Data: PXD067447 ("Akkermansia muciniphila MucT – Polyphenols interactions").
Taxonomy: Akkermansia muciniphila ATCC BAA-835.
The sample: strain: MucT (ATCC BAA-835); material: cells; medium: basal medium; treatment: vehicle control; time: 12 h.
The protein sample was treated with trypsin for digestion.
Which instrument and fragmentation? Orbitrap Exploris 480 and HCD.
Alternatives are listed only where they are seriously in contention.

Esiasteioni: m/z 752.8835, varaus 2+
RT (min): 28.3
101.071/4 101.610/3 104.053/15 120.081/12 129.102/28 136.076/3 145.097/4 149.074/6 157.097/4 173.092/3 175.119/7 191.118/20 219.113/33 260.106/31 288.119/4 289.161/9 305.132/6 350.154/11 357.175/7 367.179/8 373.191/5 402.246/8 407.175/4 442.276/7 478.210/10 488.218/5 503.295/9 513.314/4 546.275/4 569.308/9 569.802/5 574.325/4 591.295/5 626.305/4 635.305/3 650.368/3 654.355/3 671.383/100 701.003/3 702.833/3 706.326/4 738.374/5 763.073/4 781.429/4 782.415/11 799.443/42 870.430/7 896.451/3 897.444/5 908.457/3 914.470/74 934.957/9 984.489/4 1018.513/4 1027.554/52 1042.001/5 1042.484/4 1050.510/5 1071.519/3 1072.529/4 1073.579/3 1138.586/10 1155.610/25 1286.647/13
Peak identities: y1 +R 175.12 | y2 +N 289.16 | y3 +I 402.25 | y4 +T 503.30 | y5 +A 574.33 | y6 +P 671.38 | y7 +Q 799.44 | y8 +D 914.47 | y9 +L 1027.55 | y10 +Q 1155.61 | y11 +M 1286.65 | b2 +AF 219.11 | b3 +M 350.15 | b4 +Q 478.21 | b5 +L 591.30 | b6 +D 706.33 | y6-17 654.36 | y7-18 781.43 | y7-17 782.42 | y8-18 896.45 | y8-17 897.44 | y10-17 1138.59 | y10-18^2 569.31 | y10-17^2 569.80 | a2 191.12 | internal AT-28 145.10 | internal AT 173.09 | internal MQ 260.11 | internal QLD 357.18 | internal MQL 373.19 | internal FMQ 407.18 | internal MQLD 488.22 | imm(Q) 101.07 | imm(M) 104.05 | imm(F) 120.08
First choice: AFMQLDQPATINR, 99%
Modifications: none
Calculated monoisotopic mass: 1503.7504 Da
Precursor mass error: +1.4 ppm
Share of listed intensity explained: 79%
Bonds covered: 11 of 12
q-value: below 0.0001
Protein: alpha-L-fucosidase (Amuc_0010, B2UL68)
Taxon: Akkermansia muciniphila
Neutral mass: 1503.752 Da